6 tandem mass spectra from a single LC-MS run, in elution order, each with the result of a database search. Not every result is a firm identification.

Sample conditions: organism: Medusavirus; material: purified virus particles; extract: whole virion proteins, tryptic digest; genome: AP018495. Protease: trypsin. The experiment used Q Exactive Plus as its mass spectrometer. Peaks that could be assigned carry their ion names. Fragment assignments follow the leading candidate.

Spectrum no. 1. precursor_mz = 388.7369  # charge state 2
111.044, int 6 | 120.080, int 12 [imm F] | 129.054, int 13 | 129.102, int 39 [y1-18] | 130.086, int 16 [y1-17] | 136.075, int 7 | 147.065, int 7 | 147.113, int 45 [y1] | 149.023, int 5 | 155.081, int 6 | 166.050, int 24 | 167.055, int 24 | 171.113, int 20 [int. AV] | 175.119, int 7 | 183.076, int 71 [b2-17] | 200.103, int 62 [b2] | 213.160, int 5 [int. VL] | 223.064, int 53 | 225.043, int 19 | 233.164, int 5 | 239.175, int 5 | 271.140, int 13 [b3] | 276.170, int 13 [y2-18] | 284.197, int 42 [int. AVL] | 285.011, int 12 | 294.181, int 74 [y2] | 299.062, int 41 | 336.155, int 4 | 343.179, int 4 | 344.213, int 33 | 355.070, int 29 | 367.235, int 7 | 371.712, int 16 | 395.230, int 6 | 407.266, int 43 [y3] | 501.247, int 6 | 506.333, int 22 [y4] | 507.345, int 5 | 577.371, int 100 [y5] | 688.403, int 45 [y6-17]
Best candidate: AQAVLFK (prob. 0.99)
Share of listed intensity explained: 64% | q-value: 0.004

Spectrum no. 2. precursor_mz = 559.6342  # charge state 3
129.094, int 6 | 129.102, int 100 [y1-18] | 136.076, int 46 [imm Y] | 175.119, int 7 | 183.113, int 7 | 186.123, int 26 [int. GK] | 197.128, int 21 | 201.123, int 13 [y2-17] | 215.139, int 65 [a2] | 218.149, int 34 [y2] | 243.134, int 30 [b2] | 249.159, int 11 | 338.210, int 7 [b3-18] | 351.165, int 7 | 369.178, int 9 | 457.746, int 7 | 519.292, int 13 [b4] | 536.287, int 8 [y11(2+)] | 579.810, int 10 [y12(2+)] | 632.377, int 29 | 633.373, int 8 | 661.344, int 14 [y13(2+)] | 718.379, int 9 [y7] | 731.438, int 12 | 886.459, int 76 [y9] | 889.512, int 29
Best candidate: ELLYSGKPANTVADAK (prob. 0.90)
Share of listed intensity explained: 75% | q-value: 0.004

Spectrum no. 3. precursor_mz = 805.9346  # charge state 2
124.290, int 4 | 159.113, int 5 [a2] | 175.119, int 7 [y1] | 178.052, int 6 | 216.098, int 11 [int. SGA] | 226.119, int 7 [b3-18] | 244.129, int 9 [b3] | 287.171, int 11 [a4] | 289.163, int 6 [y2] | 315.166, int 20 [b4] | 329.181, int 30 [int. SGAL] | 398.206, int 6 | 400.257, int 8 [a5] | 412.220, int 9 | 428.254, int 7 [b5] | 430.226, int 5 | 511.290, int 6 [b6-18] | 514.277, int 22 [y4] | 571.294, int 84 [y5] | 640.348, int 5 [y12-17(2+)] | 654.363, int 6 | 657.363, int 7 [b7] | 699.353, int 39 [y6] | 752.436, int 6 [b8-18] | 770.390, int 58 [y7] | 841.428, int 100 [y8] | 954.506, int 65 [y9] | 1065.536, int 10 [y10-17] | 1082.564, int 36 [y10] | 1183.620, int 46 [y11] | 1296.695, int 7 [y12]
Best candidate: VSGALTQLAAQGPQNR (prob. 0.99)
Share of listed intensity explained: 94% | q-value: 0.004

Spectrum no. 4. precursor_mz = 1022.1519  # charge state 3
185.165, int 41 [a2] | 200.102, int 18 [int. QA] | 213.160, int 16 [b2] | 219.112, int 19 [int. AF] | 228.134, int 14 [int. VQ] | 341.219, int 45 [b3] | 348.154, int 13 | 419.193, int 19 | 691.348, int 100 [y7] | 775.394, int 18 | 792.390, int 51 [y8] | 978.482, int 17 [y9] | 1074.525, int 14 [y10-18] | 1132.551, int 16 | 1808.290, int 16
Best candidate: LVQAFQYVDEHGEVC[+57.0215]PVNWTPGSATMK picked at isotope +1 (prob. 0.60)

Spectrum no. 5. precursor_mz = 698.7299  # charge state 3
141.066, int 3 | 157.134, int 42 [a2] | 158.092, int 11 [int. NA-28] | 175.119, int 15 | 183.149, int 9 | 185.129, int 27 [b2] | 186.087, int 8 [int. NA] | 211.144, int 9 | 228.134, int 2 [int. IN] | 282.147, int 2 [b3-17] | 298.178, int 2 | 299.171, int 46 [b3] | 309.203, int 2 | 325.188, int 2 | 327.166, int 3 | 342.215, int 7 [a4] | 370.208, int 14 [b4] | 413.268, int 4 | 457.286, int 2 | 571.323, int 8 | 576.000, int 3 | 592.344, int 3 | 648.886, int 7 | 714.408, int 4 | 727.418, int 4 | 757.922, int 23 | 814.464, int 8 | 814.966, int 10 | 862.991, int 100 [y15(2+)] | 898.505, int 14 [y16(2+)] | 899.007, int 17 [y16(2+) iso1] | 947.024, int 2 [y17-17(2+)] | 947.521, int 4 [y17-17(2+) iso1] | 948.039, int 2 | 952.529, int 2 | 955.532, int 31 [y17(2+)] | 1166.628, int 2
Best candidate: AINAHQFLKNGGHFVISIK (prob. 0.45)

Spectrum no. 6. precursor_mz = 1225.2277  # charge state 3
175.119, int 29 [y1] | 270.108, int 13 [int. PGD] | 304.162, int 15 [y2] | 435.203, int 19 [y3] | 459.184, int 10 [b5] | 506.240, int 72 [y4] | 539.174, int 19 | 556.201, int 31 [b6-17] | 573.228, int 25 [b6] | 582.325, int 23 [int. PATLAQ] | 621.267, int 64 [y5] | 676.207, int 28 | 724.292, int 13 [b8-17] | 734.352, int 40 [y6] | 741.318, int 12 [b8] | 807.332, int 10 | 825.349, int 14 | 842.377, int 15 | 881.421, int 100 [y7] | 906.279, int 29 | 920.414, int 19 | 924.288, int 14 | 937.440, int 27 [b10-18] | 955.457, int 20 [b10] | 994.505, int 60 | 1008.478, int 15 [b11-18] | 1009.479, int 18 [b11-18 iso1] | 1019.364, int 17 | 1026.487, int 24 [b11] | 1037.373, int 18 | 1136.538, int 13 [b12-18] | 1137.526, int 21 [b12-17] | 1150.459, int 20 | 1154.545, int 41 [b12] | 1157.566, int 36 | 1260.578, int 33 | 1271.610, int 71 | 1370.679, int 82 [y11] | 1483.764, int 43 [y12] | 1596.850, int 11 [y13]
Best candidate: SGEANNPATLAQPGDMC[+57.0215]EMTLLLNYVFLDAMER picked at isotope +2 (prob. 0.80); SGEANNPATLAQ[+0.9840]PGDMC[+57.0215]EMTLLLNYVFLDAMER picked at isotope +1 (prob. 0.05)